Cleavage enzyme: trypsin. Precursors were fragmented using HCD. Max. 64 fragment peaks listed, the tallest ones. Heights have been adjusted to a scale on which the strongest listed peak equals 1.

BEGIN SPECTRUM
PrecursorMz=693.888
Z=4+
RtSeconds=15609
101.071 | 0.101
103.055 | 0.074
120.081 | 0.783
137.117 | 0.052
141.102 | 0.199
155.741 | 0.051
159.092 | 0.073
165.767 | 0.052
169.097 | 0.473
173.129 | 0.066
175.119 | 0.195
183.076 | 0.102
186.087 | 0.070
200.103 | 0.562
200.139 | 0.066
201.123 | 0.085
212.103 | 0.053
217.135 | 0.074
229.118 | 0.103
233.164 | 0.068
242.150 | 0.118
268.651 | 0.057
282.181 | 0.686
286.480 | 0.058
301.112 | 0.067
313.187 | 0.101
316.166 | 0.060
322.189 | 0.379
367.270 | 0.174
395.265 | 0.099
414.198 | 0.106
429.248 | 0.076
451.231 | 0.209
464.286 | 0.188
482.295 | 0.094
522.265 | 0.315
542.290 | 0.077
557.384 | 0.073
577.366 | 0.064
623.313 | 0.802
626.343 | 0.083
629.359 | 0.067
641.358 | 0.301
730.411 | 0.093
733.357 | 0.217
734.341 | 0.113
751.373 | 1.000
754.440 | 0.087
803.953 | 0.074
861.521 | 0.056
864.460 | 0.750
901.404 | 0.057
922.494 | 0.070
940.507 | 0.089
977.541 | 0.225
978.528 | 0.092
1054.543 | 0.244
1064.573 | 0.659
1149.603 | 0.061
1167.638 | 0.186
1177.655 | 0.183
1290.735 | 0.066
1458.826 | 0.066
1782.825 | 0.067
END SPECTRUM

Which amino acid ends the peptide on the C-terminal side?
R, arginine.

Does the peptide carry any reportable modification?
No reportable modification.

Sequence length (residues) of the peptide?
The peptide is 25 residues long.

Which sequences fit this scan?
AQIQTVIDANIFPALISILQTAEFR
Conf.: confident, 99%

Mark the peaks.
- immonium Q, 101.07
- immonium F, 120.08
- PA-CO internal, 141.10
- PA internal, 169.10
- TV-CO internal, 173.13
- y1, 175.12
- b2-NH3, 183.08
- AN internal, 186.09
- b2, 200.10
- TV internal, 201.12
- ID internal, 229.12
- QI internal, 242.15
- PAL internal, 282.18
- DAN internal, 301.11
- b3, 313.19
- FPA internal, 316.17
- y2, 322.19
- PALI internal, 395.27
- IDAN internal, 414.20
- IFPA internal, 429.25
- y3, 451.23
- PALIS internal, 482.30
- y4, 522.27
- b5, 542.29
- y5, 623.31
- b6, 641.36
- y6-H2O, 733.36
- y6-NH3, 734.34
- y6, 751.37
- b7, 754.44
- y7, 864.46
- b9-H2O, 922.49
- b9, 940.51
- y8, 977.54
- b10, 1054.54
- y9, 1064.57
- b11, 1167.64
- y10, 1177.66
- y11, 1290.74
- y13, 1458.83

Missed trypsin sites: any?
Zero.